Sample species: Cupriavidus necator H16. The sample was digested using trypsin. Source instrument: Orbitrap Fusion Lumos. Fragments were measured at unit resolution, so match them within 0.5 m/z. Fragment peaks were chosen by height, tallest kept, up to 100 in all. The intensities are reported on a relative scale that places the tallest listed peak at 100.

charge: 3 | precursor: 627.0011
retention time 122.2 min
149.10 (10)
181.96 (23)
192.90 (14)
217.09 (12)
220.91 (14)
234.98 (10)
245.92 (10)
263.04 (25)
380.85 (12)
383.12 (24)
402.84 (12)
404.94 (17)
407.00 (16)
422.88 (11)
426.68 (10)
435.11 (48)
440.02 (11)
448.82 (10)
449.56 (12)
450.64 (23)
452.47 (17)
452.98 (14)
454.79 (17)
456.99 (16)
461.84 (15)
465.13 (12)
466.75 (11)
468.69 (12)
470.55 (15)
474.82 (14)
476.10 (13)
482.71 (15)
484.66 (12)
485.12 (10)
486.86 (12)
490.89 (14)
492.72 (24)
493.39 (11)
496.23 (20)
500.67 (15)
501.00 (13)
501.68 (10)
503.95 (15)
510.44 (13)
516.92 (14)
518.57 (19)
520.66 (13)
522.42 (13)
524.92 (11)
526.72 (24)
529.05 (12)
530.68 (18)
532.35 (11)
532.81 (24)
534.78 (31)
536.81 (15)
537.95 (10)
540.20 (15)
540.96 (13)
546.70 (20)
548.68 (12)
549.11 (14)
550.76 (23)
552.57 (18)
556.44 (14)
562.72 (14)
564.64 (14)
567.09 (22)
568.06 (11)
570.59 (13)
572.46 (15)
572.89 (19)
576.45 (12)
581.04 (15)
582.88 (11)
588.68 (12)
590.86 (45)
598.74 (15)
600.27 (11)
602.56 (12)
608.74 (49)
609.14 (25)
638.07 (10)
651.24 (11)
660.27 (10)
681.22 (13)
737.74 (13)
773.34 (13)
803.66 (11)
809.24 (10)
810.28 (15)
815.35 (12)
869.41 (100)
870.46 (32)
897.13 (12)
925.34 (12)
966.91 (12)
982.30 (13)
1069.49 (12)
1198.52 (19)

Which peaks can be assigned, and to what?
  600.27 y5+
  869.41 y8+
  435.11 y8++
  1069.49 y10+
  1198.52 y11+
  773.34 y14++
  263.04 b2+
  404.94 b4+
  681.22 b6+
  810.28 b7+
  897.13 b8+
  590.86 y11-H2O++
  234.98 a2+
  870.46 y8+ M+1

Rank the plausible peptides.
{"DM[Oxidation]AAYIESLPGDLVLKK": "firm"}

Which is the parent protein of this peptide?
C-type cytochrome (H16_A1121, Q0KCK9), residues 116 to 132.

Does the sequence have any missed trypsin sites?
missed=1; after K16.

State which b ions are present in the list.
b2, b4, b6, b7 and b8.

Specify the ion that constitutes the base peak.
m/z 869.41 is due to y8+, that is, the last 8 residues (PGDLVLKK), charge 1+.